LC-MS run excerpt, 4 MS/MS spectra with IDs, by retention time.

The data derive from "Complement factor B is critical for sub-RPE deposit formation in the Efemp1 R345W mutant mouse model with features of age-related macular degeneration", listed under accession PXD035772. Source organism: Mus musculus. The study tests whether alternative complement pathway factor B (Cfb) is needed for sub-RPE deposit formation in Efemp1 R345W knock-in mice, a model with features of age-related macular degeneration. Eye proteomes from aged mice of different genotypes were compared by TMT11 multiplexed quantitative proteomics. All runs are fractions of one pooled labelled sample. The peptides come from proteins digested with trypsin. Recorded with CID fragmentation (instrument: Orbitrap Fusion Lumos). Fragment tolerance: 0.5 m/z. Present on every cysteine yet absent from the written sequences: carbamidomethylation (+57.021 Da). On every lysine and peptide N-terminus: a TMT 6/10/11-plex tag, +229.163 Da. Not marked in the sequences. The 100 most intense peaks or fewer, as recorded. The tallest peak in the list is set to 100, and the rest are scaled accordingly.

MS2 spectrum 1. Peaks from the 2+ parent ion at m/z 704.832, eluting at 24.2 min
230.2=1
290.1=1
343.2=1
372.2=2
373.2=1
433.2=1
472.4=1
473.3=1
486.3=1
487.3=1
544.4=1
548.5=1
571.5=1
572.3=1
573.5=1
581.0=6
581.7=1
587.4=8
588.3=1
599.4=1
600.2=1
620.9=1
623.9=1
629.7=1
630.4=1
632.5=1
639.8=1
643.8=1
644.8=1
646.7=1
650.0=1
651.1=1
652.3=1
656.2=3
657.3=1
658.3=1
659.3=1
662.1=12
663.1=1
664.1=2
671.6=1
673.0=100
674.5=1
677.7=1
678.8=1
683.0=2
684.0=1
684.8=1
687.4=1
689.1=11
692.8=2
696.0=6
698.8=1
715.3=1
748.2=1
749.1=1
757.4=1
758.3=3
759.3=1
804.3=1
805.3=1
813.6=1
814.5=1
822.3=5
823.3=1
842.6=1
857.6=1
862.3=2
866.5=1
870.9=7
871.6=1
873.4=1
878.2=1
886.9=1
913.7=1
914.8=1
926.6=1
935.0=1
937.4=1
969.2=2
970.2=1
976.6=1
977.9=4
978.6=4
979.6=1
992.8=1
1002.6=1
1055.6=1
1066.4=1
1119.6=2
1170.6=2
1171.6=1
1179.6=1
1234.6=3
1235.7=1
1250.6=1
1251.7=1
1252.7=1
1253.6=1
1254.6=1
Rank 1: LEDQM(+15.99)QEDR (prob. 90%)
Modified residues: oxidation on M5 | Theoretical neutral mass: 1407.6503 Da | Matched intensity: 10% | Protein's organism: Mus musculus
Ion assignments:
587.4  b3
588.3  b3 13C
696.0  precursor-H2O^2
822.3  y6
823.3  y6 13C
1234.6  b8
1235.7  b8 13C

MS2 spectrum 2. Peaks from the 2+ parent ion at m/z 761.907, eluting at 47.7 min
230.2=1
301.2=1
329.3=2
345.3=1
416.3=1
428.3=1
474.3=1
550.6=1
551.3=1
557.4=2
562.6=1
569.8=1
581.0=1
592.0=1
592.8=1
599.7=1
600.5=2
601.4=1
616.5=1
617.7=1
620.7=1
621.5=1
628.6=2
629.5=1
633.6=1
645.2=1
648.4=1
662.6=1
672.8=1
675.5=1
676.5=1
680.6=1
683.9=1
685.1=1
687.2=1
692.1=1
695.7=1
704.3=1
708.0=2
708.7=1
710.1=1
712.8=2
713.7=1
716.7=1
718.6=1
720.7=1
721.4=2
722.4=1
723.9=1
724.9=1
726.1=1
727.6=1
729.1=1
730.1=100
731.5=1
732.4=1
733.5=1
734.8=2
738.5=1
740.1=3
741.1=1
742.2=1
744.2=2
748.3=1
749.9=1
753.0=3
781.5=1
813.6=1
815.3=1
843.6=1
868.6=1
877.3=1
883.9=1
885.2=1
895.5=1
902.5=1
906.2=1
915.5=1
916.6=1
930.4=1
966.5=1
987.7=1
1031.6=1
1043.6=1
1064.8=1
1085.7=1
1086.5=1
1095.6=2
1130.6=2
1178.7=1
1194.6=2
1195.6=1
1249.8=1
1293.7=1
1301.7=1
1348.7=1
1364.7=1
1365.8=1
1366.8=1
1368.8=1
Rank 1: VVEATNSM(+15.99)TAVR (prob. 90%)
Modified residues: oxidation on M8 | Theoretical neutral mass: 1521.8024 Da | Matched intensity: 4% | Protein's organism: Mus musculus
Ion assignments:
329.3  b1
753.0  precursor-H2O^2
1194.6  y11
1195.6  y11 13C

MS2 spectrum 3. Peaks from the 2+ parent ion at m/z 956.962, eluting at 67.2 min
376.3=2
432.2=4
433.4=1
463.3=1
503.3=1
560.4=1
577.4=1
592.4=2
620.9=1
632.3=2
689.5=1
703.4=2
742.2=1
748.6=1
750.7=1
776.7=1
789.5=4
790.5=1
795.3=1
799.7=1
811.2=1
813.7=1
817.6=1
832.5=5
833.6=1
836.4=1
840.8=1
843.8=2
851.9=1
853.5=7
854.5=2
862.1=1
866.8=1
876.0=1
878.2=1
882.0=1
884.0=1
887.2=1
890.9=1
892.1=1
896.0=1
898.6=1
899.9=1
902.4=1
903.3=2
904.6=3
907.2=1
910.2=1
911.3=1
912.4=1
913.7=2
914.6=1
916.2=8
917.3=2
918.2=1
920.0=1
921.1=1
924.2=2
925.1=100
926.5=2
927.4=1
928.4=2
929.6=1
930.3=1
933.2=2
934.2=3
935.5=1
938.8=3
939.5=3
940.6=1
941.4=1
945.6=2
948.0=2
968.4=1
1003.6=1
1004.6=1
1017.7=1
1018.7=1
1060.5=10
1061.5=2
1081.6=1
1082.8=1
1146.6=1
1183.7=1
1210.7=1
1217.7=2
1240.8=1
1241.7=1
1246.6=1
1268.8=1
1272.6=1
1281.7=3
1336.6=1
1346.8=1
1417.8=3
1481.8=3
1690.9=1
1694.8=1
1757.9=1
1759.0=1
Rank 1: SDAEAEIDM(+15.99)ENSK (prob. 99%)
Modified residues: oxidation on M9 | Theoretical neutral mass: 1911.9137 Da | Matched intensity: 16% | Protein's organism: Mus musculus
Ion assignments:
432.2  b2
433.4  b2 13C
632.3  b4
832.5  b6
833.6  b6 13C
853.5  y5
854.5  y5 13C
945.6  b7
1060.5  b8
1061.5  b8 13C
1281.7  y9
1481.8  y11

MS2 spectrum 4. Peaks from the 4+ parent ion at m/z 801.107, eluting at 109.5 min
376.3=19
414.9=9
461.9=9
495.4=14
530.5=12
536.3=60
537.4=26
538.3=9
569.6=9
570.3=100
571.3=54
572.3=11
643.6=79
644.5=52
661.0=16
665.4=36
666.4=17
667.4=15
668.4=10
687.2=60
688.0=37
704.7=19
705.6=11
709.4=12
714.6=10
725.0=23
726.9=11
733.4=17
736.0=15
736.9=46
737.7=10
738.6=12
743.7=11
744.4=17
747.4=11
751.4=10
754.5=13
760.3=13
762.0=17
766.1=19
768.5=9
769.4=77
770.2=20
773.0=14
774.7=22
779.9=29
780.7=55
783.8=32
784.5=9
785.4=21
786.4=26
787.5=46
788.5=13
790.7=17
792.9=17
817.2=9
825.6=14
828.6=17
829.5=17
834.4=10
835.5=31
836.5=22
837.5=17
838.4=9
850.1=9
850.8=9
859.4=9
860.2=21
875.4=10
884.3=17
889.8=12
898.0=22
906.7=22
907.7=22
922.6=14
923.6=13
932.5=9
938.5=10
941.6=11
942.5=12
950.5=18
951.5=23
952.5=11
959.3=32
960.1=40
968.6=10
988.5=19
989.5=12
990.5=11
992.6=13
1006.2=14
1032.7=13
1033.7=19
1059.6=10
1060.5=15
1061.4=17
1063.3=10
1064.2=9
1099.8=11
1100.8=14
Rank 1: GGPEPPASSEM(+15.99)DDNSLSPEACYECK (prob. 99%)
Modified residues: oxidation on M11 | Theoretical neutral mass: 3200.3990 Da | Matched intensity: 24% | Protein's organism: Mus musculus
Ion assignments:
376.3  y1
536.3  y2
537.4  y2 13C
570.3  b4
643.6  y8^2 or b11^2
665.4  y3
666.4  y3 13C
828.6  y4
835.5  b7
922.6  b8
959.3  y14^2 or b17^2
988.5  y5
989.5  y5 13C
1032.7  y15^2
1059.6  y6